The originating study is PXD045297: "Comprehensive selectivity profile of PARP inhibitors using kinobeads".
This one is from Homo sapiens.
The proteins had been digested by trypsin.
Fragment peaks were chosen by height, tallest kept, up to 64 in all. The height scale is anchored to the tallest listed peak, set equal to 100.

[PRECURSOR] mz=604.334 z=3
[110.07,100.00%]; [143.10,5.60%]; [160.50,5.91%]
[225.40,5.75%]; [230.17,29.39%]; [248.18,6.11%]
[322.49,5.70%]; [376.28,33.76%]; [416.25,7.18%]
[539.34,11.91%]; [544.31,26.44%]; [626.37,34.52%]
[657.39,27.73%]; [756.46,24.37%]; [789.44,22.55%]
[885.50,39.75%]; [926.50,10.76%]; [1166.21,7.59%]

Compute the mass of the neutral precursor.
From (m/z − 1.00728) × 3 we get 1809.980 Da.

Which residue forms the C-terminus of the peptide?
Lysine (K).

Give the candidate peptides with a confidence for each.
[TMT6plex]-WQLVEHYSYK[TMT6plex]
How sure: 0.99

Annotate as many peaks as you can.
110.07 = Imm-H, 885.50 = b5, 626.37 = y3, 376.28 = y1, 230.17 = whole tag, 657.39 = b3, 544.31 = b2, 756.46 = b4, 789.44 = y4, 539.34 = y2, 416.25 = b1

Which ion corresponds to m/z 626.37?
The peak at m/z 626.37 comes from y3, that is, the last 3 residues (SYK), charge 1+.

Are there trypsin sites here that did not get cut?
None.

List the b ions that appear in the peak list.
b1, b2, b3, b4 and b5.